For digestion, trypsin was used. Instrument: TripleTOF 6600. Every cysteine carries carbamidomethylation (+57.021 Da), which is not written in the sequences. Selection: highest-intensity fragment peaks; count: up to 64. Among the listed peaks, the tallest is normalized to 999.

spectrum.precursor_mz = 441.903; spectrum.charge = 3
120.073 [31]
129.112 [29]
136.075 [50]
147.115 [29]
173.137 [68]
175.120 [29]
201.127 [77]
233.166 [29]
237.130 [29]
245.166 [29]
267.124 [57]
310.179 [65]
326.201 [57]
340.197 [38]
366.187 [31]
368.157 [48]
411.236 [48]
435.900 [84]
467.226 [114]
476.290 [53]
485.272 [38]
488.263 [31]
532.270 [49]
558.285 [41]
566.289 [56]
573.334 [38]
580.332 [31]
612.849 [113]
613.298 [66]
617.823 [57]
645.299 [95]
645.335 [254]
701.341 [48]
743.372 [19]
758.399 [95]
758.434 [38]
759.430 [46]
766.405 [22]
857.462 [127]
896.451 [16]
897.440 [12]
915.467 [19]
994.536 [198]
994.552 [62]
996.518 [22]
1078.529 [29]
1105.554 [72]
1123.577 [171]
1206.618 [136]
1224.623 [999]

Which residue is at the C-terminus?
K = lysine.

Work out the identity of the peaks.
m/z 136.08: Imm-Y
m/z 147.12: y1
m/z 201.13: b2
m/z 310.18: y2
m/z 340.20: b6++
m/z 368.16: int(TEH)
m/z 435.90: p-H2O+++
m/z 467.23: b4
m/z 558.29: y4
m/z 566.29: b5
m/z 645.34: y5
m/z 758.40: y6
m/z 766.41: b7
m/z 857.46: y7
m/z 994.54: y8
m/z 996.52: b9-H2O
m/z 1105.55: y9-H2O
m/z 1123.58: y9
m/z 1206.62: y10-H2O
m/z 1224.62: y10

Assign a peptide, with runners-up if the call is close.
* VTEHVLSFTYK - 99%

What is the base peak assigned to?
m/z 1224.623 = y10; the last 10 residues (TEHVLSFTYK), charge 1+.

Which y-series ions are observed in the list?
y1, y2, y4, y5, y6, y7, y8, y9 and y10.

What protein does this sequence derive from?
Fructose-bisphosphate aldolase (T265_07976, A0A074ZFC7), residues 204 to 214 (other genes whose proteins hold it: 1).